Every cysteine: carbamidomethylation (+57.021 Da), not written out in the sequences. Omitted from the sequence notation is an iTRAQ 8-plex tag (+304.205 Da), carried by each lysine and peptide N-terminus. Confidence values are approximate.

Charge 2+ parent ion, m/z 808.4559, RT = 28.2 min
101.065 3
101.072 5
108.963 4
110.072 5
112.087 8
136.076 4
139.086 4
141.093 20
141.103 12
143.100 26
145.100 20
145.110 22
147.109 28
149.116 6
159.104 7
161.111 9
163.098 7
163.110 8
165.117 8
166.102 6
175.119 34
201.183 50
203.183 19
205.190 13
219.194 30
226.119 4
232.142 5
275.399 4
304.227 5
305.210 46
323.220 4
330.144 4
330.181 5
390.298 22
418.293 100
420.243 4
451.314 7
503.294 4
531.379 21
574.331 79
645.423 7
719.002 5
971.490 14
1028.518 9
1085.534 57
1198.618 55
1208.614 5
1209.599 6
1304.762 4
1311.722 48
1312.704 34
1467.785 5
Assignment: IIGGPQGDAGLTGR
Probability: 99%
Modified residues: only the fixed ones | Formula: C62[13C]7H118N21[15N]O22 | Calculated mass: 1614.8996 Da | Mass error: -1.5 ppm | Matched intensity: 51% | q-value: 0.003 | Observed mass: 1614.897 Da | Cleavage: one end was not made by the enzyme
Explained peaks: 175.119 is y1 | 232.142 is y2 | 503.294 is y5 | 574.331 is y6 | 971.490 is y10 | 1028.518 is y11 | 1085.534 is y12 | 1198.618 is y13 | 418.293 is b1 | 531.379 is b2 | 645.423 is b4 | 390.298 is a1 | 226.119 is int(PQ) | 101.072 is imm Q | 112.087 is imm R-NH3 | 305.210 is tag ion

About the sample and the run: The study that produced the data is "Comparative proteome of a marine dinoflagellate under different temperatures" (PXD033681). Species: Prorocentrum donghaiense. Sample details: material: cells; medium: K medium in filtered seawater (30 psu); itraq mix: 19, 22, 25 and 28 °C, two biological replicates each. The enzyme used for digestion was trypsin. Instrument and fragmentation method: Q Exactive, HCD.